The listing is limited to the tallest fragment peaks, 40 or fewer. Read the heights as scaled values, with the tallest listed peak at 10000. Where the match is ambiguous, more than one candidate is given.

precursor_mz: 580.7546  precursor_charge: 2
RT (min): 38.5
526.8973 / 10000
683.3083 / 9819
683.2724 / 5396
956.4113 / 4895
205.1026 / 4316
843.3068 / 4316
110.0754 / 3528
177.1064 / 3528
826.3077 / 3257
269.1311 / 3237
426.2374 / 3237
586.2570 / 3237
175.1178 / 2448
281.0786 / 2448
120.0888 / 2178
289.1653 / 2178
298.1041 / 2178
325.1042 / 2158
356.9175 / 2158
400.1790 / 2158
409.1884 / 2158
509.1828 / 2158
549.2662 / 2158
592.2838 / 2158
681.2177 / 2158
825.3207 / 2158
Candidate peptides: {"GFLC[Carbamidomethyl]PC[Carbamidomethyl]HGGR": 0.99}
Modifications: carbamidomethylation on C4 and carbamidomethylation on C6 | Molecular formula: C48H73N17O13S2 | Calculated monoisotopic mass: 1159.5015 Da | Precursor error: -5.9 ppm | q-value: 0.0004 | Neutral mass: 1159.495 Da
Fragment annotation: y1 (175.1178); a2 (177.1064); y3 (289.1653); y4-NH3 (409.1884); y5 (586.2570); y6 (683.3083); y7-NH3 (826.3077); y8 (956.4113)

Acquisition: Proteolysis: trypsin.